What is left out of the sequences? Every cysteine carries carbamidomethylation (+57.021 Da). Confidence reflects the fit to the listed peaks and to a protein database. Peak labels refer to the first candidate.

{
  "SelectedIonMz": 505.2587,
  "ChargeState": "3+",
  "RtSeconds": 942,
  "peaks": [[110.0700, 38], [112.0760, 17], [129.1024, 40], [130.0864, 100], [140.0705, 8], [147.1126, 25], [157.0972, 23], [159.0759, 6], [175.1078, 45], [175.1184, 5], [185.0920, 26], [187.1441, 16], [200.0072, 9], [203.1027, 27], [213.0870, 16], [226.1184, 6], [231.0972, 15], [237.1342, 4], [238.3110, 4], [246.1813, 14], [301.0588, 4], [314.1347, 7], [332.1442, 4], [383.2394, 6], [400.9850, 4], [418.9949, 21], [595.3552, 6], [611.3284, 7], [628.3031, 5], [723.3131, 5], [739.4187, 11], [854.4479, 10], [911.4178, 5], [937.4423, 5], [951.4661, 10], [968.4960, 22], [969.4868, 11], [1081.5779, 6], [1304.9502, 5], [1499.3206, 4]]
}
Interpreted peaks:
147.1126: y1
246.1813: y2
383.2394: y3
611.3284: y5
739.4187: y6
854.4479: y7
968.4960: y8
1081.5779: y9
203.1027: b2
332.1442: b3
129.1024: y1-H2O
130.0864: y1-NH3
951.4661: y8-NH3
185.0920: b2-H2O
314.1347: b3-H2O
175.1078: a2
213.0870: internal TE-H2O
231.0972: internal TE
237.1342: internal HV
110.0700: imm. H
Best hit: TTETLNDKNNHVK - 99%
Modifications: none
Chemical formula: C62H104N20O24
Monoisotopic mass: 1512.7532 Da
Share of listed intensity explained: 72%
Backbone bonds with an ion: 10 of 12
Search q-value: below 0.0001

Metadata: This one is from Schistosoma mansoni. Enzymatic digestion was performed using trypsin.